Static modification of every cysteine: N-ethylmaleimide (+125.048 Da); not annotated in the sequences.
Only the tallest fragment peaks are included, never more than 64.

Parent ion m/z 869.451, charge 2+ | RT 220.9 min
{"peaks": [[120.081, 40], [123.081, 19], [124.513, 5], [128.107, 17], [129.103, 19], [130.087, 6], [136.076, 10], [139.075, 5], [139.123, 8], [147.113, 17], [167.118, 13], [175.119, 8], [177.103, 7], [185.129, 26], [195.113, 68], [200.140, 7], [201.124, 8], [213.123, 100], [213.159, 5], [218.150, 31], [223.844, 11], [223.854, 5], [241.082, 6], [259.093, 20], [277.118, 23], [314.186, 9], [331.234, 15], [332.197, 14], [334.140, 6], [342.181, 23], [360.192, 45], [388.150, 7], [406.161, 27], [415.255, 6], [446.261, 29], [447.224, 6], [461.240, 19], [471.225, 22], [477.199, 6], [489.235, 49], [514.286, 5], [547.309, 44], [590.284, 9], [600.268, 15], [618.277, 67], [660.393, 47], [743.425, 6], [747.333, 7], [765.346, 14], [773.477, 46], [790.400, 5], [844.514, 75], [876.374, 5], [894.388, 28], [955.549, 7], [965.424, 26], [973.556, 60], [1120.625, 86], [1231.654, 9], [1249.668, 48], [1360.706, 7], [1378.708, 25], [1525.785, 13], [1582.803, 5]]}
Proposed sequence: [Acetyl]-LGFEEFEALLTDIAK (more likely than not, 75%)
Precursor neutral mass: 1736.887 Da
Peak annotations: imm. F (120.081); a1 (128.107); y1-18 (129.103); y1-17 (130.087); y1 (147.113); a2 (185.129); b2-18 (195.113); y2-18 (200.140); y2-17 (201.124); b2 (213.123); y2 (218.150); internal EE-18 (241.082); internal EE (259.093); internal FE (277.118); y3 (331.234); a3 (332.197); internal GFE (334.140); b3-18 (342.181); b3 (360.192); internal FEE-18 (388.150); internal FEE (406.161); y4 (446.261); a4 (461.240); b4-18 (471.225); internal EFEA (477.199); b4 (489.235); y5 (547.309); a5 (590.284); b5-18 (600.268); b5 (618.277); y6 (660.393); b6-18 (747.333); b6 (765.346); y7 (773.477); y8 (844.514); b7-18 (876.374); b7 (894.388); y9-18 (955.549); b8 (965.424); y9 (973.556); y10 (1120.625); y11-18 (1231.654); y11 (1249.668); y12-18 (1360.706); y12 (1378.708); y13 (1525.785); y14 (1582.803)

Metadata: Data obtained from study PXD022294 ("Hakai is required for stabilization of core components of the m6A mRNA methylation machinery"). Sample: Drosophila melanogaster. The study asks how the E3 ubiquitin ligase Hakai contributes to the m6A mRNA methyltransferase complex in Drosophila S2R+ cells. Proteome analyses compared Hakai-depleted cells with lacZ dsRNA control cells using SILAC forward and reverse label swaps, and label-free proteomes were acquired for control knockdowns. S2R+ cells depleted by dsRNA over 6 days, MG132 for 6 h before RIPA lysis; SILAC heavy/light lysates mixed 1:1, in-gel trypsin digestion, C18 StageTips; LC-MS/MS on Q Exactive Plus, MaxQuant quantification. The digestion used trypsin. Fragmentation: HCD; instrument: Q Exactive Plus.